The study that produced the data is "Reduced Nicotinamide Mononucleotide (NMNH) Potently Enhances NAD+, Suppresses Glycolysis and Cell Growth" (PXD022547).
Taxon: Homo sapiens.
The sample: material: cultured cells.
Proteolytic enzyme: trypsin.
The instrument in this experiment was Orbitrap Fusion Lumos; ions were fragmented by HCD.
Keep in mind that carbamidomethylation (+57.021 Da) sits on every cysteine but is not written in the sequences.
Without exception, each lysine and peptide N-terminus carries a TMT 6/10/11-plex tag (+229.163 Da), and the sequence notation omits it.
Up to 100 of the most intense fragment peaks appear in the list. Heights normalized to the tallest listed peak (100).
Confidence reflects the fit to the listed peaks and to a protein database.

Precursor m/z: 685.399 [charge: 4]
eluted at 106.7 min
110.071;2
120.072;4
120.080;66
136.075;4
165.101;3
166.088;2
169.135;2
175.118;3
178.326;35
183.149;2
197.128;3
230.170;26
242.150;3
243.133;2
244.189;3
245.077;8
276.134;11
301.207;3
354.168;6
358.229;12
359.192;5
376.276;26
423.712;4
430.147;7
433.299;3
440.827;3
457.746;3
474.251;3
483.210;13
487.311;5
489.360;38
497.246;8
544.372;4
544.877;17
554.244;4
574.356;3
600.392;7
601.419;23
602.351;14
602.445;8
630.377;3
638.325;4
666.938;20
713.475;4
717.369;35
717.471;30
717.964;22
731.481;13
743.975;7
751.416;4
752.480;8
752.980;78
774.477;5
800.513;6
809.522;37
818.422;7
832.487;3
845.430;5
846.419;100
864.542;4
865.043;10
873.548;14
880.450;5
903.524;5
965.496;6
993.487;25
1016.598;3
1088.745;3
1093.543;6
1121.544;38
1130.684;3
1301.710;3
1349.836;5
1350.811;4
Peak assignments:
immonium F 120.080
intact tag 230.170
QI internal 242.150
EI internal 243.133
DE internal 245.077
FQ internal 276.134
b1 301.207
b2 358.229
y1 376.276
KE internal 487.311
y2 489.360
y5++ 544.877
a4 574.356
LKE internal 600.392
y6++ 601.419
b4 602.351
y3 602.445
y7++ 666.938
y4-H2O 713.475
b5 717.369
y8++ 717.471
y4 731.481
y9-H2O++ 743.975
y9++ 752.980
y10-H2O++ 800.513
y10++ 809.522
a6 818.422
b6 846.419
y11-H2O++ 864.542
y11-NH3++ 865.043
y11++ 873.548
a7 965.496
b7 993.487
y5 1088.745
b8 1121.544
Candidate: AGPFDEFQIATMLKEILK
Confidence: 0.99
PTMs: only the fixed ones
Chemical formula: C119[13C]12H211N24[15N]3O33S
Calculated monoisotopic mass: 2737.5697 Da
Protein match: Serine/threonine-protein kinase 26 (STK26, Q9P289)
Location: 113-130
Organism: Homo sapiens
Precursor neutral mass: 2737.567 Da